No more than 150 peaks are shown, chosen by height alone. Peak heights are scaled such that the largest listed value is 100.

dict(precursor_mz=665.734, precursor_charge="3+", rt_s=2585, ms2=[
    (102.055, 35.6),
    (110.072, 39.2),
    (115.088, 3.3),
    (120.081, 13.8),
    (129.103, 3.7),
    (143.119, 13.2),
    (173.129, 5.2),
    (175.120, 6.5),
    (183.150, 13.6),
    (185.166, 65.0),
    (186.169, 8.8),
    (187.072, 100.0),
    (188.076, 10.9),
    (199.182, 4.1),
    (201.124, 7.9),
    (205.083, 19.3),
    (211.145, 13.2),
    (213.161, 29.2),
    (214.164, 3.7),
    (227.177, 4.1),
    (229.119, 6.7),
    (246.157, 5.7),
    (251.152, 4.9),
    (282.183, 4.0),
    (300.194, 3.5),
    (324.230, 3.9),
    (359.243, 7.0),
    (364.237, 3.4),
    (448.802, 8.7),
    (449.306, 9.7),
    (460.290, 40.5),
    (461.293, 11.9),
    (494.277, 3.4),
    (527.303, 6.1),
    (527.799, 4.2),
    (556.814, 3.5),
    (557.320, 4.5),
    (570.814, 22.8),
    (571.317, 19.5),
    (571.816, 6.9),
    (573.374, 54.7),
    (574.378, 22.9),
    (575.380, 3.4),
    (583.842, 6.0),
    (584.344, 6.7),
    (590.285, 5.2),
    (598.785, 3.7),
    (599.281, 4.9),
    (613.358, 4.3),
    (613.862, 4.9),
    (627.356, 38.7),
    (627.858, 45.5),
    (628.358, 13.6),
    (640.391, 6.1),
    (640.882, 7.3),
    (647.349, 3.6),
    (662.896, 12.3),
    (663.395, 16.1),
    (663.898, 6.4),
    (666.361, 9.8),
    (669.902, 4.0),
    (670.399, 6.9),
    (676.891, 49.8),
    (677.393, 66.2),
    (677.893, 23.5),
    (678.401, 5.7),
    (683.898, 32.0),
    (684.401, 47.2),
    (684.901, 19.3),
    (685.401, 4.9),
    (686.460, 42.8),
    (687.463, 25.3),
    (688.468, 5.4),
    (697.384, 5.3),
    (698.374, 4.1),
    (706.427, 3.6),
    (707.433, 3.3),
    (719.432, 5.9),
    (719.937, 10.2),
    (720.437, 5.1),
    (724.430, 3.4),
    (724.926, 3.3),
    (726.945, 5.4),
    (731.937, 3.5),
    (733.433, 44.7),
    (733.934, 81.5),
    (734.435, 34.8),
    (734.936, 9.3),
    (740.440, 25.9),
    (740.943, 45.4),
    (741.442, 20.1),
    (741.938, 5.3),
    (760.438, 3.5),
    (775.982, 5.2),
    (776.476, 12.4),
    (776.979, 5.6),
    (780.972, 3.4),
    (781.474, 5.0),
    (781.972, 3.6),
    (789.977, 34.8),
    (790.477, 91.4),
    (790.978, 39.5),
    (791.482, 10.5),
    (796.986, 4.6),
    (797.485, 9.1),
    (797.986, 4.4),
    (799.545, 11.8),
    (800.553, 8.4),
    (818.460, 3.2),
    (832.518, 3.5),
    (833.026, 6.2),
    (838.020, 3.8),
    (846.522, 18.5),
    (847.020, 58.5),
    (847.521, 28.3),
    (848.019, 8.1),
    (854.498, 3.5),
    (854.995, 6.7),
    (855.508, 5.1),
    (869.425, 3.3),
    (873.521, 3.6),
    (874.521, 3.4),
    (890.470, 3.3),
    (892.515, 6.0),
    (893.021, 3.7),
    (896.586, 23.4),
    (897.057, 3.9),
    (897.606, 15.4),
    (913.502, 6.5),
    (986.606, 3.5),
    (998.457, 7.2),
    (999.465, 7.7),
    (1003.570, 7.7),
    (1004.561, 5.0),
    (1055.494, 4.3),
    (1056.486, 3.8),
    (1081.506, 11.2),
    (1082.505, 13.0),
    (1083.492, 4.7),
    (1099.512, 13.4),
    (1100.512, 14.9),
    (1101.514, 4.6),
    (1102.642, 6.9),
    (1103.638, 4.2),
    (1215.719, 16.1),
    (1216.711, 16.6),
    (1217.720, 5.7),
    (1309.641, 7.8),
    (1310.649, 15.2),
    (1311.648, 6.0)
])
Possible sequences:
1. VLSLGVHGPLELHLILVEG (99%)
Theoretical neutral mass: 1994.1564 Da
Matched intensity: 28%
Bond coverage: 9 of 18
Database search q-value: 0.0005
From protein: LUD domain-containing protein (DVU_3032, Q726S4)
Residues the ladder does not order: V1-L2, L4-H7, G8-L12, E18-G19
Matched peaks:
102.055  imm(E)
110.072  imm(H)
185.166  a2
186.169  a2 13C
187.072  y2-H2O
188.076  y2-H2O 13C
205.083  y2
213.161  b2
214.164  b2 13C
282.183  b3-H2O
300.194  b3
364.237  int. LHL
676.891  b13²⁺
677.393  b13²⁺ 13C
677.893  b13²⁺ 13C2
706.427  b7
707.433  b7 13C
724.430  b14-H2O²⁺
724.926  b14-H2O²⁺ 13C
733.433  b14²⁺
780.972  b15-H2O²⁺
781.474  b15-H2O²⁺ 13C
781.972  b15-H2O²⁺ 13C2
789.977  b15²⁺
846.522  b16²⁺
1215.719  b12
Probably co-isolated: GLFELHGDETPLILTLAR, 3+, precursor 665.71. Ions: y1 175.120, y2 246.157, y3 359.243, y4 460.290, y5 573.374, y6 686.460, y7 799.545, b8 869.425, b9 998.457, b10 1099.512, b12 1309.641

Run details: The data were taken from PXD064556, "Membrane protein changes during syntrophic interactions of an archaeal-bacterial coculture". Species in the dataset: Nitratidesulfovibrio vulgaris str. Hildenborough and Methanococcus maripaludis S2. Recorded for this sample: material: whole cells; medium: CCMA medium, anaerobic, 37 °C; time: stationary phase. enzyme=trypsin. These are HCD spectra acquired on Orbitrap Exploris 480.